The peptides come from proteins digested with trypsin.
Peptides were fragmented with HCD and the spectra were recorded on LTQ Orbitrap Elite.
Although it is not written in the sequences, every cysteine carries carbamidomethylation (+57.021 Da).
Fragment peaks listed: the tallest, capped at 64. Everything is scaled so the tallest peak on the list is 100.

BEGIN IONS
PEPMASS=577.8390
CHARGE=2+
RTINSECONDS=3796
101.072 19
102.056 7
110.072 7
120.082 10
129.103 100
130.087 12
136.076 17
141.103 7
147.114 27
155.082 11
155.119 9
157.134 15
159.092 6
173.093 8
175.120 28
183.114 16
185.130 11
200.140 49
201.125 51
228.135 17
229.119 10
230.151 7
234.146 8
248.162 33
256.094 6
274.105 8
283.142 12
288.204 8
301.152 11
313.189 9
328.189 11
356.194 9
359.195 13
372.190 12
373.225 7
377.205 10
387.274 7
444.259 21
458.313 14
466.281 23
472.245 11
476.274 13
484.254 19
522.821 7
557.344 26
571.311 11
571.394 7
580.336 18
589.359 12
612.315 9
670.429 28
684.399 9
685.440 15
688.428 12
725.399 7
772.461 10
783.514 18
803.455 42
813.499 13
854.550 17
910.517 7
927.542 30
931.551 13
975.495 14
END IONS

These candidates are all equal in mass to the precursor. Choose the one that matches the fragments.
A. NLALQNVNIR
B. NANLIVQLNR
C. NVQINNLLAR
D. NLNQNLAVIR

Choice D (NLNQNLAVIR). Matched b and y ions by option: 4 for A, 1 for B, 2 for C and 9 for D.

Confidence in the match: very high
Annotated peaks: 101.072 is Imm-Q; 175.120 is y1; 200.140 is a2; 228.135 is b2; 288.204 is y2; 387.274 is y3; 458.313 is y4; 571.394 is y5; 685.440 is y6; 813.499 is y7; 910.517 is y8-NH3; 927.542 is y8
Probable co-eluting peptide: ATQALILAPTR, charge 2, m/z 577.85; its peaks: 173.093 is b2; 301.152 is b3; 372.190 is b4; 444.259 is y4; 557.344 is y5; 670.429 is y6; 783.514 is y7; 854.550 is y8